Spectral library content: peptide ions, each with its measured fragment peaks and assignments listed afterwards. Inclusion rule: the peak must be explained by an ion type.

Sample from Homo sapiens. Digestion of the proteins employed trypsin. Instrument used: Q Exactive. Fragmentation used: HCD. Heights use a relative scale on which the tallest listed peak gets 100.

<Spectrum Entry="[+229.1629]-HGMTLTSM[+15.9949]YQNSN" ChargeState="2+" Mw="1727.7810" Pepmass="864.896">
<mz_array>101.071 133.061 136.076 202.082 203.066 220.093 230.170 235.074 243.109 292.129 316.126 317.109 339.234 367.229 424.250 426.733 435.738 470.249 479.255 527.296 543.767 555.291 628.345 638.327 656.338 741.426 751.412 769.422 852.459 870.470 939.490 957.503 1040.538</mz_array>
<intensity_array>16 21 100 39 16 21 88 19 14 23 12 17 21 37 22 34 15 29 9 13 16 44 9 22 57 15 11 42 20 19 20 14 12</intensity_array>
<label>"Q immonium" "y1" "Y immonium" "y2-H2O" "y2-NH3" "y2" "tag ion" "SM[+15.9949] internal" "QN internal" "YQ internal" "y3-H2O" "y3-NH3" "a1" "b1" "b2" "b6-H2O(2+)" "b6(2+)" "b7-H2O(2+)" "b7(2+)" "a3" "b8-H2O(2+)" "b3" "a4" "b4-H2O" "b4" "a5" "b5-H2O" "b5" "b6-H2O" "b6" "b7-H2O" "b7" "b8-CH4SO"</label>
</Spectrum>
How sure: 0.99

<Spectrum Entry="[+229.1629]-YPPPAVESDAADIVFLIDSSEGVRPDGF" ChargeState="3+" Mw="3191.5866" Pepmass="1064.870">
<mz_array>102.055 112.087 120.081 166.086 185.092 187.071 201.123 203.066 213.087 229.118 230.170 233.165 247.144 258.108 261.160 270.108 274.103 314.098 332.108 363.202 365.238 369.188 373.135 393.233 403.145 431.176 435.187 462.271 490.286 574.260 591.285 747.377 755.428 854.496 876.419 963.451 983.539 1050.479 1165.512 1278.594 1442.700</mz_array>
<intensity_array>9 8 18 7 9 12 10 8 23 28 27 9 9 16 8 9 15 20 18 15 13 17 9 100 9 8 29 16 17 15 70 27 96 68 9 11 26 38 16 11 7</intensity_array>
<label>"E immonium" "R-NH3 immonium" "F immonium" "y1" "PD-CO internal" "DA internal" "VE-CO internal" "SD internal" "PD internal" "VE internal" "tag ion" "FL-CO internal" "VF internal" "DAA internal" "FL internal" "PDG internal" "SDA internal" "ESD-H2O internal" "ESD internal" "PPPA internal" "a1" "RPD internal" "DAAD internal" "b1" "ESDA internal" "VESD internal" "y4" "PPPAV internal" "b2" "y5-NH3" "y5" "y7" "b5" "b6" "y8" "y9" "b7" "y10" "y11" "y12" "b12"</label>
</Spectrum>
How sure: 0.99